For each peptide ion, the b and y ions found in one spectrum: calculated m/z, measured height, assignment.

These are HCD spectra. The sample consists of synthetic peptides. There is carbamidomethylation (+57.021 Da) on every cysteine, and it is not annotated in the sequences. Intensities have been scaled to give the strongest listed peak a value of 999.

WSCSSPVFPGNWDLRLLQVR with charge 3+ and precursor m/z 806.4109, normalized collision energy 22
```
    905.51(999) [y15 2+]
    733.91(340) [y12 2+]
    949.03(257) [y16 2+]
    992.54(252) [y17 2+]
    1072.56(168) [y18 2+]
    608.21(91) [b5]
    1116.07(87) [y19 2+]
    274.12(73) [b2]
    434.15(67) [b3]
    449.30(47) [y7 2+]
    951.40(40) [b8]
    521.18(32) [b4]
    804.33(23) [b7]
    685.39(19) [y11 2+]
    856.98(19) [y14 2+]
    175.12(11) [y1]
```

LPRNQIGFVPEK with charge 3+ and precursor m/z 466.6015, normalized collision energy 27
```
    642.86(999) [y11 2+]
    676.37(961) [y6]
    373.21(871) [y3]
    609.35(731) [b5]
    305.18(512) [b5 2+]
    147.11(209) [y1]
    472.28(153) [y4]
    594.33(149) [y10 2+]
    619.34(138) [y5]
    361.72(106) [b6 2+]
    789.45(69) [y7]
    211.14(64) [b2]
    395.23(58) [y7 2+]
    513.30(57) [b9 2+]
    390.23(56) [b7 2+]
    779.45(51) [b7]
    187.11(42) [y3 2+]
    722.43(40) [b6]
    463.76(39) [b8 2+]
    481.29(33) [b4]
    926.52(23) [b8]
    310.18(21) [y5 2+]
    276.16(18) [y2]
```

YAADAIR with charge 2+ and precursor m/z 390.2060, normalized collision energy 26
```
    545.30(999) [y5]
    616.34(490) [y6]
    235.11(321) [b2]
    474.27(183) [y4]
    359.24(171) [y3]
    175.12(61) [y1]
    288.20(27) [y2]
    306.14(22) [b3]
    421.17(8) [b4]
    308.67(7) [y6 2+]
    273.16(5) [y5 2+]
```

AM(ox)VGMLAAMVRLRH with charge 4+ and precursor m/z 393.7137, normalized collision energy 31
```
    477.28(999) [y8 2+]
    441.76(644) [y7 2+]
    156.08(431) [y1]
    533.82(278) [y9 2+]
    506.21(146) [b5]
    375.17(133) [b4]
    406.24(120) [y6 2+]
    219.08(91) [b2]
    340.72(39) [y5 2+]
    627.85(38) [y11 2+]
    425.26(36) [y3]
    318.15(36) [b3]
    619.29(26) [b6]
```

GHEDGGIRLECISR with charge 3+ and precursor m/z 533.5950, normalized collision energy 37
```
    702.85(999) [y12 2+]
    580.81(843) [y10 2+]
    195.09(757) [b2]
    638.33(469) [y11 2+]
    175.12(166) [y1]
    777.39(125) [y6]
    535.27(120) [y4]
    664.31(99) [y5]
    324.13(76) [b3]
    262.15(48) [y2]
    552.30(29) [y9 2+]
    375.24(28) [y3]
    439.16(27) [b4]
    553.20(25) [b6]
    612.77(19) [b11 2+]
    532.76(14) [b10 2+]
    467.25(14) [y7 2+]
    496.18(13) [b5]
    523.79(12) [y8 2+]
    666.28(11) [b7]
    411.70(7) [b8 2+]
    268.14(5) [y4 2+]
    935.47(4) [b9]
```

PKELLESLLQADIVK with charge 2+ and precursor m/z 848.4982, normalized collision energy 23
```
    1115.63(999) [y10]
    986.59(976) [y9]
    710.41(940) [b6]
    581.37(741) [b5]
    226.15(719) [b2]
    786.47(642) [y7]
    673.39(610) [y6]
    910.52(519) [b8]
    1023.61(477) [b9]
    1470.84(460) [y13]
    468.28(423) [b4]
    246.18(363) [y2]
    1228.71(356) [y11]
    359.27(326) [y3]
    545.33(317) [y5]
    355.20(316) [b3]
    799.97(275) [y14 2+]
    1337.73(264) [b12]
    775.45(253) [b14 2+]
    1222.70(247) [b11]
    725.91(245) [b13 2+]
    147.11(233) [y1]
    1341.80(232) [y12]
    899.56(144) [y8]
    797.44(133) [b7]
    474.29(131) [y4]
    399.22(116) [b7 2+]
    669.37(112) [b12 2+]
    1450.82(107) [b13]
```

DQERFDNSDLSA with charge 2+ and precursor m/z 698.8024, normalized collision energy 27
```
    1107.43(999) [b9]
    177.09(693) [y2]
    554.22(489) [b9 2+]
    1220.52(376) [b10]
    654.28(187) [b11 2+]
    905.37(121) [b7]
    610.76(119) [b10 2+]
    992.41(117) [b8]
    791.33(113) [b6]
    244.09(103) [b2]
    529.24(73) [b4]
    676.30(73) [b5]
    496.71(67) [b8 2+]
    290.17(65) [y3]
    453.19(51) [b7 2+]
    373.14(39) [b3]
```